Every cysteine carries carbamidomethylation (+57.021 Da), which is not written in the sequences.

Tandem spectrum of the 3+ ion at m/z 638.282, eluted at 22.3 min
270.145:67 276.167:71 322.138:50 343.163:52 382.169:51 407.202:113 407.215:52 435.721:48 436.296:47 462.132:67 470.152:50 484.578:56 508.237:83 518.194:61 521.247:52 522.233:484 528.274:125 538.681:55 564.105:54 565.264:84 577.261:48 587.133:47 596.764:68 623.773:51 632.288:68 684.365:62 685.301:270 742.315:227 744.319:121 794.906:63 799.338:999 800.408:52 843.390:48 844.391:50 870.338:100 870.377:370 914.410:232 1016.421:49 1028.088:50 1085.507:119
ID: GKADGVGVDDEAGGYDMTR (99%)
Chemical formula: C77H121N23O32S; Share of listed intensity explained: 65%; Backbone bonds with an ion: 10 of 18; From protein: SalR-family ligand-binding transcriptional regulator (CCNA_01829, A0A0H3C973); Species: Caulobacter vibrioides
Fragment annotation: 799.338 [y7] | 522.233 [y4] | 870.377 [y8] | 685.301 [y5] | 914.410 [b10] | 742.315 [y6] | 528.274 [b6] | 407.202 [y3] | 276.167 [y2] | 632.288 [precursor-H2O 3+] | 684.365 [b8] | 343.163 [internal ADGV] | 577.261 [b13-H2O 2+]

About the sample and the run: The biological material was derived from Caulobacter vibrioides NA1000. The sample: strain: NA1000; medium: PYE. The digest was prepared with trypsin. MS instrument: timsTOF Pro.